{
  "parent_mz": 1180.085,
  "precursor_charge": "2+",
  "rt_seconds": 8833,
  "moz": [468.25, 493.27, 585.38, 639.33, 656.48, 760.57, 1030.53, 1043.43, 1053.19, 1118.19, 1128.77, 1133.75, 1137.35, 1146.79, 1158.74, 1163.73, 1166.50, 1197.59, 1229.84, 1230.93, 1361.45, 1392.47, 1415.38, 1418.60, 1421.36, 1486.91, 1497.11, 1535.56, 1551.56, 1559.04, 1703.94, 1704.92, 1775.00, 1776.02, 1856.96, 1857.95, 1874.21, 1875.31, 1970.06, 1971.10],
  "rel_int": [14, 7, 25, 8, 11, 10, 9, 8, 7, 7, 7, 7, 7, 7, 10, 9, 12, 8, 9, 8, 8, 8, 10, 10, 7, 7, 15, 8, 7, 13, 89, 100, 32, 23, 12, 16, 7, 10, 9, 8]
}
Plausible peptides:
1. [+57.0215]-VVTEVAPTDEQWEAMLLGWK: 25%
2. VVTE[+57.0215]VAPTDEQWEAMLLGWK: 10%
3. none of these: 65%
The site of the modification is ambiguous.
Observed mass: 2358.155 Da
What each peak is for the leading candidate: y14+i = 1704.92 | y14 = 1703.94 | y15 = 1775.00 | b5 = 585.38 | y15+i = 1776.02 | b16+i = 1857.95 | b4-H2O = 468.25 | b16 = 1856.96 | b6 = 656.48 | b17 = 1970.06 | b17+i = 1971.10 | y16 = 1874.21 | y9 = 1133.75

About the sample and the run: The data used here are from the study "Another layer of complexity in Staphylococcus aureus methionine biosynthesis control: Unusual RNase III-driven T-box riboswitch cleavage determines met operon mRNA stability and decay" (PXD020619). Taxon: Staphylococcus aureus subsp. aureus str. Newman. Sample conditions: strain: Newman; material: cells; medium: chemically defined medium without methionine; treatment: methionine addition after methionine deprivation; dose: 10 mM methionine; time: 240 min after methionine addition; method: Orbitrap Elite, label-free. Proteolytic enzyme: trypsin. The fragmentation method was CID. The fragment scans are low resolution (about ±0.5 m/z).